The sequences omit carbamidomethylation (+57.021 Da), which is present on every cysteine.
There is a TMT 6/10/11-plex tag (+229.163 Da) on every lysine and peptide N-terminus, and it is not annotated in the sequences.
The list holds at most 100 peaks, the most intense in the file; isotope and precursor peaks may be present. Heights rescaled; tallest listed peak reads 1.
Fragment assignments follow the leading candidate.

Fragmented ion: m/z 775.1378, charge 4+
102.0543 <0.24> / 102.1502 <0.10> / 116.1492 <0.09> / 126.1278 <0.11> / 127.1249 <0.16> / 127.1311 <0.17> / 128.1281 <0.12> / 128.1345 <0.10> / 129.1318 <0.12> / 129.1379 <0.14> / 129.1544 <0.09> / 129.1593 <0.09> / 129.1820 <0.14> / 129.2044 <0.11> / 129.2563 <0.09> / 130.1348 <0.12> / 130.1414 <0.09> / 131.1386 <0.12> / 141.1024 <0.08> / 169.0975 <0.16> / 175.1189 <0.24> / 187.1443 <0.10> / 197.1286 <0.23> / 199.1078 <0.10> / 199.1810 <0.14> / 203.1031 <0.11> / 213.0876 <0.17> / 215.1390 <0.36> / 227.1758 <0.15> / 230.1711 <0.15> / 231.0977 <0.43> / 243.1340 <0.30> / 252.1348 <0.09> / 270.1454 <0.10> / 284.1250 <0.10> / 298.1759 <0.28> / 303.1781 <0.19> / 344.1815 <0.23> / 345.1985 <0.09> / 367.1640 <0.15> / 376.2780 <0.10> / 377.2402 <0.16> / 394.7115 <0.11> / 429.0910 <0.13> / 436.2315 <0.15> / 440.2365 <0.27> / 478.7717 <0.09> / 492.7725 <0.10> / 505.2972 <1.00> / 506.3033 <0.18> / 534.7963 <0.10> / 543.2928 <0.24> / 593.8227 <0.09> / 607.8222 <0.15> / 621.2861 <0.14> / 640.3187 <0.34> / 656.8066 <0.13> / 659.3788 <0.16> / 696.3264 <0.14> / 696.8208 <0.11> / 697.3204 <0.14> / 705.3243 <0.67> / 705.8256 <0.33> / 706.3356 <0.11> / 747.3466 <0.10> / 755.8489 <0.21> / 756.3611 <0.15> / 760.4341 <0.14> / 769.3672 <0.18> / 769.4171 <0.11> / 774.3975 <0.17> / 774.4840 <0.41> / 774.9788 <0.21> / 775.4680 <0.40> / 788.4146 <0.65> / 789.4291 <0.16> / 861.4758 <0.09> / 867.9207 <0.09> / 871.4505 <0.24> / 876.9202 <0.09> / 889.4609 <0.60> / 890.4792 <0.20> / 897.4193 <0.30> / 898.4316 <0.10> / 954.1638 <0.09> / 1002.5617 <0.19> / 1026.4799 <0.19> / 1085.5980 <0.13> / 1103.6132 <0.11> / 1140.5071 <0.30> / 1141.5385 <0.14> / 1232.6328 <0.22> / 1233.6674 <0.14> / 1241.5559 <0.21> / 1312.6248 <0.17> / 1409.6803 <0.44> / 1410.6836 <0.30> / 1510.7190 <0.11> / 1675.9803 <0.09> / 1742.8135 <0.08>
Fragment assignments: b(2) 505.30 | y(12)^2+ 705.32 | b(5) 788.41 | b(6) 889.46 | internal-ET 231.10 | internal-TL 215.14 | y(5) 640.32 | y(12)^2+ iso1 705.83 | internal-EI 243.13 | y(7) 897.42 | y(9) 1140.51 | y(3) 440.24 | b(6)-18 871.45 | y(1) 175.12 | E immonium 102.05 | internal-ETL 344.18 | internal-TL-18 197.13 | b(9) 1232.63 | y(10) 1241.56 | y(13)^2+ 755.85 | y(2) 303.18 | b(7) 1002.56 | y(8) 1026.48 | b(2) iso1 506.30 | y(6) 769.37 | internal-ET-18 213.09 | tag reporter 127.13 | b(1) 377.24 | b(4) 659.38 | internal-PA 169.10 | tag reporter 127.12 | tag ion 230.17 | internal-IL 227.18 | internal-IL-28 199.18 | y(12)-18^2+ 696.33 | y(10)^2+ 621.29 | tag reporter 129.14 | b(8)-18 1085.60 | y(11)^2+ 656.81 | tag reporter 130.13 | tag reporter 129.13 | tag reporter 128.13 | tag reporter 131.14 | tag reporter 126.13 | internal-ET-28 203.10 | y(13) 1510.72 | b(8) 1103.61 | internal-PGE 284.13 | internal-TL-28 187.14 | internal-TPA 270.15 | tag reporter 128.13 | y(13)-17^2+ 747.35 | internal-TP 199.11 | a(6) 861.48 | internal-TPA-18 252.13 | y(15)^2+ 876.92 | y(15)-18^2+ 867.92 | tag reporter 130.14 | internal-PA-28 141.10
Peptide call: FQPGETLTEILETPATNEQEAEHQR
How sure: confident
Runners-up: none
Monoisotopic mass: 3096.5203 Da; Error: +0.6 ppm; Share of listed intensity explained: 66%; Backbone bonds with an ion: 21 of 24; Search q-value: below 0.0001; From protein: IQ motif containing GTPase activating protein 1 (Iqgap1, A0A8I6AJK7); Location: 1517-1541

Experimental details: The sample was obtained from Rattus norvegicus. Conditions of this sample: strain: INS-1E; material: cell lysate; medium: Krebs-Ringer bicarbonate HEPES buffer; multiplexed conditions: high glucose 16.7 mM and low glucose 2.5 mM at 5, 30 and 60 min. Protease: trypsin. Instrument used: LTQ Orbitrap Elite.